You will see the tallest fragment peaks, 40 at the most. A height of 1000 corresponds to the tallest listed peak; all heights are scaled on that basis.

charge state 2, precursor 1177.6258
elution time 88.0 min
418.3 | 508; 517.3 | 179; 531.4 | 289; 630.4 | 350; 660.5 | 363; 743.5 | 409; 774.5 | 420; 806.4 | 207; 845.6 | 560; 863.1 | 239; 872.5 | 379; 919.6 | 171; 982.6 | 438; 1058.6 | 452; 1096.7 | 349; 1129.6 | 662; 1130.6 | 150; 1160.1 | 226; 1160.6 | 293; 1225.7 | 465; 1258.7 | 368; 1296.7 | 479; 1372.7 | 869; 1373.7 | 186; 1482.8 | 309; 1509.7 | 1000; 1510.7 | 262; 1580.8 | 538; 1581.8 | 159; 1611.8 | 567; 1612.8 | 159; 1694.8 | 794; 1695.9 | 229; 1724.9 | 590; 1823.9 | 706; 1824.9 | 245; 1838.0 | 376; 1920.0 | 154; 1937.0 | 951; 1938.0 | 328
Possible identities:
1. [TMTpro]-LIENAHNEAWEILVENR: 0.99
Modified residues: a TMTpro tag on the N-terminus | Elemental formula: C98[13C]7H165N27[15N]2O32 | Error: +0.8 ppm | Explained intensity: 97% | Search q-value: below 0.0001 | Protein: ATP-dependent zinc metalloprotease FtsH (ftsH, A0A291QCN8) | Position in protein: 558-574 | Neutral mass: 2353.237 Da
Peak identities: 517.3 [y4], 630.4 [y5], 743.5 [y6], 872.5 [y7], 1058.6 [y8], 1129.6 [y9], 1258.7 [y10], 1372.7 [y11], 1509.7 [y12], 1580.8 [y13], 1694.8 [y14], 1823.9 [y15], 1937.0 [y16], 531.4 [b2], 660.5 [b3], 774.5 [b4], 845.6 [b5], 982.6 [b6], 1096.7 [b7], 1225.7 [b8], 1296.7 [b9], 1482.8 [b10], 1611.8 [b11], 806.4 [b11++], 1724.9 [b12], 863.1 [b12++], 1838.0 [b13], 919.6 [b13++], 418.3 [b1 or y3], 1920.0 [y16-NH3 or b14-NH3], 1130.6 [y9 isotope], 1373.7 [y11 isotope], 1510.7 [y12 isotope], 1581.8 [y13 isotope], 1612.8 [b11 isotope], 1695.9 [y14 isotope], 1824.9 [y15 isotope], 1938.0 [y16 isotope]

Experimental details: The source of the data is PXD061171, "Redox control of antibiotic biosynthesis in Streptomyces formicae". This one is from Streptomyces formicae. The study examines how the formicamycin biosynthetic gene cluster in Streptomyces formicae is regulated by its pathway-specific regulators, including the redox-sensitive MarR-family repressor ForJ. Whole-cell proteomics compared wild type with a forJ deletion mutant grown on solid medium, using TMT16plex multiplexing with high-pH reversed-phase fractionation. Conditions of this sample: material: whole-cell biomass; medium: SFM agar; time: 5 days growth. The proteins had been digested by trypsin. The mass spectrometer used was Orbitrap Eclipse, with CID as the fragmentation method. Fragments were measured at unit resolution, so match them within 0.5 m/z.